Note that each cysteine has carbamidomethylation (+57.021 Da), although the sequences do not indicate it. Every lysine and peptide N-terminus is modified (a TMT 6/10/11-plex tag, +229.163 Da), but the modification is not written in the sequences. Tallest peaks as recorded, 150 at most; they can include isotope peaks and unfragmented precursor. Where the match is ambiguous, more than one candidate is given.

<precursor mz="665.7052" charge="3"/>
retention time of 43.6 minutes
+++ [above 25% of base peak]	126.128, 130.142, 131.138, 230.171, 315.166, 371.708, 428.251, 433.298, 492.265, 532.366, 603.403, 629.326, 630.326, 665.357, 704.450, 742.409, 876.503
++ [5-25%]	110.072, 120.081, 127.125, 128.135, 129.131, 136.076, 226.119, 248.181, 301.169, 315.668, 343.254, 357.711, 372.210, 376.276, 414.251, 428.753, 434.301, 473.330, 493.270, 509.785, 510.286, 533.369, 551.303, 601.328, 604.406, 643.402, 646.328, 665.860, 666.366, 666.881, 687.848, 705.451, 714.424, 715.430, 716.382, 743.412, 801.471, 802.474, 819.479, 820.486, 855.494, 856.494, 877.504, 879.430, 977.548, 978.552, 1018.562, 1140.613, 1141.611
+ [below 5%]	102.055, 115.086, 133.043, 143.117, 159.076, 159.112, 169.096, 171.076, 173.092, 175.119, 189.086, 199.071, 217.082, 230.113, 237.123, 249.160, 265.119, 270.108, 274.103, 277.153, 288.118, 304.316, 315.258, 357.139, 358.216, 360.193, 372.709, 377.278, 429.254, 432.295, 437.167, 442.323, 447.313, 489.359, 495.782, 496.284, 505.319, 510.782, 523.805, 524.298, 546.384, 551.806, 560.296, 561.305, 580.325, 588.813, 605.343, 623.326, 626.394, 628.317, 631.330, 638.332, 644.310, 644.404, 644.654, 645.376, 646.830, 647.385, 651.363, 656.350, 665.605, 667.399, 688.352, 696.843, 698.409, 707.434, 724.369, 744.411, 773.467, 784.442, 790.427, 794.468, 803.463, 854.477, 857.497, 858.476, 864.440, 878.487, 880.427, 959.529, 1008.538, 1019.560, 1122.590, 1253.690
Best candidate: FDHILYTGN(deam)TAVGK (prob. 99%)
Mods: deamidation on N9
Elemental formula: C86[13C]8H145N19[15N]2O26
Theoretical neutral mass: 1994.0879 Da
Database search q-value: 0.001
Protein match: Aldehyde dehydrogenase family 3 member A2 (Aldh3a2, P30839)
Residues: 178-191
Protein's organism: Rattus norvegicus
Ions assigned: 376.276 is y1, 433.298 is y2, 532.366 is y3, 603.403 is y4, 704.450 is y5, 819.479 is y6, 876.503 is y7, 977.548 is y8, 1140.613 is y9, 1253.690 is y10, 492.265 is b2, 629.326 is b3, 315.166 is b3(2+), 742.409 is b4, 371.708 is b4(2+), 855.494 is b5, 428.251 is b5(2+), 1018.562 is b6, 509.785 is b6(2+), 588.813 is b8(2+), 646.328 is b9(2+), 801.471 is y6-H2O, 959.529 is y8-H2O, 1122.590 is y9-H2O, 551.303 is b7-H2O(2+), 687.848 is b10-H2O(2+), 601.328 is a3, 159.076 is internal TG, 173.092 is internal TA, 189.086 is internal N(deam)T-CO, 199.071 is internal N(deam)T-H2O, 217.082 is internal N(deam)T, 237.123 is internal YT-CO, 249.160 is internal LY-CO, 265.119 is internal YT, 270.108 is internal N(deam)TA-H2O, 274.103 is internal TGN(deam), 277.153 is internal LY, 288.118 is internal N(deam)TA, 437.167 is internal YTGN(deam), 110.072 is H immonium, 120.081 is F immonium, 136.076 is Y immonium, 230.171 is intact tag, 126.128 is tag reporter, 127.125 is tag reporter, 128.135 is tag reporter, 129.131 is tag reporter, 130.142 is tag reporter, 131.138 is tag reporter, 315.668 is b3(2+) isotope, 372.210 is b4(2+) isotope, 372.709 is b4(2+) 2nd isotope, 377.278 is y1 isotope, 428.753 is b5(2+) isotope, 429.254 is b5(2+) 2nd isotope, 434.301 is y2 isotope, 493.270 is b2 isotope, 510.286 is b6(2+) isotope, 533.369 is y3 isotope, 551.806 is b7-H2O(2+) isotope, 604.406 is y4 isotope, 630.326 is b3 isotope, 631.330 is b3 2nd isotope, 646.830 is b9(2+) isotope, 688.352 is b10-H2O(2+) isotope, 705.451 is y5 isotope, 743.412 is b4 isotope, 744.411 is b4 2nd isotope, 820.486 is y6 isotope, 856.494 is b5 isotope, 857.497 is b5 2nd isotope, 877.504 is y7 isotope, 978.552 is y8 isotope, 1019.560 is b6 isotope, 1141.611 is y9 isotope

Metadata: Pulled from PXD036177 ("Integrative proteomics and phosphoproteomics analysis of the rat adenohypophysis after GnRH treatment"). Species sampled: Rattus norvegicus. Experimental condition: material: adenohypophysis; multiplexed conditions: negative control and GnRH (gonadorelin) treated. Digested with trypsin. The peptide ions were fragmented by HCD; the mass spectrometer was Q Exactive HF.